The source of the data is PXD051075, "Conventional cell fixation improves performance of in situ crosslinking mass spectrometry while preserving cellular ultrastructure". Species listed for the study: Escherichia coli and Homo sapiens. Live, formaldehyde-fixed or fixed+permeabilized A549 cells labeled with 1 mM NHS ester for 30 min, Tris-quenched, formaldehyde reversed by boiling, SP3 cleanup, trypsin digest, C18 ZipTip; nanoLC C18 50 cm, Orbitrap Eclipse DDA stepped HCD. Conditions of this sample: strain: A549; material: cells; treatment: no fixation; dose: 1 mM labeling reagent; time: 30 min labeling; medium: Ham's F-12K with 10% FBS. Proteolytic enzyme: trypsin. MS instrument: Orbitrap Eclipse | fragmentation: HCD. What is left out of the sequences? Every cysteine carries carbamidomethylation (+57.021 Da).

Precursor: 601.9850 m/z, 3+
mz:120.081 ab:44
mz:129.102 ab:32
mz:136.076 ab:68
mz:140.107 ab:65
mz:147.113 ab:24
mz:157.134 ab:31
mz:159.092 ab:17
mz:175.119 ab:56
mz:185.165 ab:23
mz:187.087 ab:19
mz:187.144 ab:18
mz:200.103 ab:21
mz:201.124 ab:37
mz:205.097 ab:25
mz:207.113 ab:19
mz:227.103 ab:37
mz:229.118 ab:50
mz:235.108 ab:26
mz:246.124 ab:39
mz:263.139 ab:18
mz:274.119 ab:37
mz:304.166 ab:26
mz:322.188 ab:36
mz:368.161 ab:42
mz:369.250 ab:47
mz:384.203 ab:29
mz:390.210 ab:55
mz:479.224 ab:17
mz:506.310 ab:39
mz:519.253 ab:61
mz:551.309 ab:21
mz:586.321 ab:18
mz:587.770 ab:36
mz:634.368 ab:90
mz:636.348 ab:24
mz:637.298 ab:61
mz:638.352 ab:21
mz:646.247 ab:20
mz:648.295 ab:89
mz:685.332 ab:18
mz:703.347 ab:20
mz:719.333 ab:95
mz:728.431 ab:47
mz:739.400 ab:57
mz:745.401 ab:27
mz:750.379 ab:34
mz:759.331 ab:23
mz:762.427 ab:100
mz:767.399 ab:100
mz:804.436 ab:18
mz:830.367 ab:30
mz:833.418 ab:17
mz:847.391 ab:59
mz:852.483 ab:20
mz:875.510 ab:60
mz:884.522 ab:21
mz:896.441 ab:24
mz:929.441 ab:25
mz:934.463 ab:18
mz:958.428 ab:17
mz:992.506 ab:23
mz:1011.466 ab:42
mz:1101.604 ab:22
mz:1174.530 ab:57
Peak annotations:
120.081  imm F
157.134  a_2
175.119  y_1
322.188  y_2
369.250  b_3
506.310  y_3
551.309  y_8++
634.368  y_4
685.332  b_6-H2O
703.347  b_6
745.401  y_5-NH3
762.427  y_5
875.510  y_6
929.441  b_8
1101.604  y_8
Assignment: ALK(prop)SCSPELQQK(prop)FR (prob. 0.85)
Modifications: propionylation on K3 and propionylation on K12
Elemental formula: C79H130N22O24S
Calculated monoisotopic mass: 1802.9349 Da
Precursor mass error: -1.0 ppm
Share of listed intensity explained: 26%
Bonds covered: 8 of 13
Protein match: Carbonyl reductase [NADPH] 1 (CBR1, P16152)
Precursor neutral mass: 1802.933 Da